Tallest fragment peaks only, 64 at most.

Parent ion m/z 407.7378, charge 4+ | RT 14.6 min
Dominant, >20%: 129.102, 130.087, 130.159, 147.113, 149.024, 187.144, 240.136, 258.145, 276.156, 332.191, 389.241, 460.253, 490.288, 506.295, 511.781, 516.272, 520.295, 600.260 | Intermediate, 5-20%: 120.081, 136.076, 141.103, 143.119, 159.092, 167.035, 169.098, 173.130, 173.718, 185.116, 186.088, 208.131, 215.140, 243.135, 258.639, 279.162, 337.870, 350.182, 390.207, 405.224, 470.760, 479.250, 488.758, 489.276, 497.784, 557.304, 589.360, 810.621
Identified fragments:
y1: 147.113
y2: 276.156
y3: 389.241
y4: 490.288
y5: 589.360
b2^2: 129.102
b4^2: 258.145
b8^2: 470.760
b9^2: 520.295
y1-NH3: 130.087
b9-NH3^2: 511.781
internal PA-CO: 141.103
internal PA: 169.098
internal TI-CO: 187.144
internal TI: 215.140
internal IE: 243.135
First choice: KKEEEKPAVVTIEK, firm
PTMs: none
Molecular formula: C72H126N18O24
Calculated mass: 1626.9192 Da
Backbone bonds with an ion: 8 of 13
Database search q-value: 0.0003
Observed mass: 1626.922 Da
Residues the ladder does not order: E5-A8

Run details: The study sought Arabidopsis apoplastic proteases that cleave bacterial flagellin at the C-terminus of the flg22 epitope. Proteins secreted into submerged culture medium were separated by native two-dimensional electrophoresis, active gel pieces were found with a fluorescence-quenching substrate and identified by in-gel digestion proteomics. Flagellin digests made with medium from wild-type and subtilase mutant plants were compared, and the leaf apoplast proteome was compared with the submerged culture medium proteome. The sample: organism: Arabidopsis thaliana; strain: Columbia; material: submerged culture medium; genotype: wild type; medium: B5 liquid medium with 1% sucrose; extract: Lys-C/trypsin digest. Digestion enzyme: trypsin. Measured on Q Exactive (HCD).